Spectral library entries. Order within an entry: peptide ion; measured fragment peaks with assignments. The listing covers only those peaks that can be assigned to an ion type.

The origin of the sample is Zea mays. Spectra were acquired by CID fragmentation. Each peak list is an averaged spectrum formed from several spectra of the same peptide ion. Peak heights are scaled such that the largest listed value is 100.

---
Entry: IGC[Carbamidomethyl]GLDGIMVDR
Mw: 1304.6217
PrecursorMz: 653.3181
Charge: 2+
mz_array: [805.379, 690.351, 975.477, 520.246, 568.256, 1192.533, 918.460, 473.242, 331.137, 616.265, 245.125, 633.332, 501.247, 655.282, 389.207, 290.141, 1135.508, 644.308, 303.144]
intensity_array: [100, 66, 66, 38, 28, 27, 26, 16, 15, 14, 14, 11, 11, 10, 10, 10, 10, 9, 6]
label: ["y7", "y6", "y9", "y4", "y10²⁺", "y11", "y8", "a5", "b3", "b6", "int. IM", "y5", "b5", "b7-H2O", "y3", "y2", "y10", "p-H2O²⁺", "a3"]
Certainty: very strong, 99%

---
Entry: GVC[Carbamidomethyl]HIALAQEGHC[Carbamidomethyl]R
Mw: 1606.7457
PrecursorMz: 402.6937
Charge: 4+
mz_array: [658.266, 529.222, 385.148, 769.295, 857.369, 335.143, 472.197, 840.339, 786.320, 770.288, 640.249]
intensity_array: [100, 60, 52, 40, 38, 34, 24, 24, 23, 18, 15]
label: ["y5", "y4", "y6-NH3²⁺", "y6-NH3", "y7", "y2", "y3", "y7-NH3", "y6", "y6-NH3 iso1", "y5-H2O"]
Certainty: very strong, 99%